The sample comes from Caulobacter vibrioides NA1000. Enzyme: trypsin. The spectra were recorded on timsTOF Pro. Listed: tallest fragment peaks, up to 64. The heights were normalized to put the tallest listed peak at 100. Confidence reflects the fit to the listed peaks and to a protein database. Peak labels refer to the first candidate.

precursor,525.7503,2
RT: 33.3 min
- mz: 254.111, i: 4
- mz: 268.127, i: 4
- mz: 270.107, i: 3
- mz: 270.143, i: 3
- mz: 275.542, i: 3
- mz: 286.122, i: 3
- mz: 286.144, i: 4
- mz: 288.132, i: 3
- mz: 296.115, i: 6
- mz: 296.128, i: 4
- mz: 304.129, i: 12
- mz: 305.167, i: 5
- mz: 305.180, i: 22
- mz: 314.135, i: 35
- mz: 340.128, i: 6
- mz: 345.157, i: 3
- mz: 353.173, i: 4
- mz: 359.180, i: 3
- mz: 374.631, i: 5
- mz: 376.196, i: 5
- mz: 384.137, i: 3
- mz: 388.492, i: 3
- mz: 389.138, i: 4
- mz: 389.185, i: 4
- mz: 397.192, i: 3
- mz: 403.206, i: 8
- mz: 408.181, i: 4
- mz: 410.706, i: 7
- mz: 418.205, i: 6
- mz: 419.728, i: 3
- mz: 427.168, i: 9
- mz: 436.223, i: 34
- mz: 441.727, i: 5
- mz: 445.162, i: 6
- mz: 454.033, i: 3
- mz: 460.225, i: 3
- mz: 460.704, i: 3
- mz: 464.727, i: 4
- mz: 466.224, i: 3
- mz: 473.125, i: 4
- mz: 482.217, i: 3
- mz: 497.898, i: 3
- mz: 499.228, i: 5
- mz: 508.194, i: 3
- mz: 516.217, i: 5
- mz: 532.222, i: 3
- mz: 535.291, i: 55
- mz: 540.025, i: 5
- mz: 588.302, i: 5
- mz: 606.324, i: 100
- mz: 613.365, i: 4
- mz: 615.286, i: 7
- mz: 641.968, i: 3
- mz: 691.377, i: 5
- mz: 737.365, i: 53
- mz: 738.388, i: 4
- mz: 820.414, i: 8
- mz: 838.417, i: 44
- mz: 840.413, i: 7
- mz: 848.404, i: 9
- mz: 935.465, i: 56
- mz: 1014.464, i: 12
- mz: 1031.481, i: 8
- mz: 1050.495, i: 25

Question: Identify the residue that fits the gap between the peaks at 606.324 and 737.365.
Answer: The match is methionine (M): gap 131.041, residue mass 131.040.

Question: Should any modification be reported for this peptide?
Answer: No reportable modification.

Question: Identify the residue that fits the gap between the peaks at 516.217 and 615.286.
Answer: Delta = 99.069; match: valine (V) (residue mass 99.068).

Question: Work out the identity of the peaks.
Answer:
286.144: a3
296.128: b3-H2O
305.180: y3
314.135: b3
389.185: internal-VMTG
410.706: y8-H2O 2+
418.205: y4-H2O
427.168: b4-H2O
436.223: y4
516.217: b5
535.291: y5
606.324: y6
615.286: b6
737.365: y7
820.414: y8-H2O
838.417: y8
935.465: y9
1050.495: precursor

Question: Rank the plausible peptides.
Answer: {"DPTMAVMTGK": "99%"}